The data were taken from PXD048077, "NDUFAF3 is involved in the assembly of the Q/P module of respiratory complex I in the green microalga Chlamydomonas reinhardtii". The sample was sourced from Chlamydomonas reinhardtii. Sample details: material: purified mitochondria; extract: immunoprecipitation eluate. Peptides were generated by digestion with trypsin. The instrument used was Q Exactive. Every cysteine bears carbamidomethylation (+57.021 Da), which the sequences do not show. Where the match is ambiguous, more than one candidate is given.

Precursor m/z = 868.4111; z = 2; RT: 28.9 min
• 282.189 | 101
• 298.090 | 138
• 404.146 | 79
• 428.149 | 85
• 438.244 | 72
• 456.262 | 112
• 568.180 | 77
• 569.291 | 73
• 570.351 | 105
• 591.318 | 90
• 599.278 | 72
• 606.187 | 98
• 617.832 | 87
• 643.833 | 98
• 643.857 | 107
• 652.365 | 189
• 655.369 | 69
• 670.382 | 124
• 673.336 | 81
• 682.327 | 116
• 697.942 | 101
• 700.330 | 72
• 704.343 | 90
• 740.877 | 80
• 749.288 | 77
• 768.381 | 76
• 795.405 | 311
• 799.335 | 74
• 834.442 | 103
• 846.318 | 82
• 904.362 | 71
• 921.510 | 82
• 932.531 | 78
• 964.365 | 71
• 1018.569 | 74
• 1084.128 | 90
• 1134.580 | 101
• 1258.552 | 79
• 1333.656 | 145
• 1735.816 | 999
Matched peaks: y8 = 921.51, y9 = 1018.57, y12 = 1333.66, p = 1735.82
Top candidate: SDAEAEDPASIEAFRK
Match confidence: tentative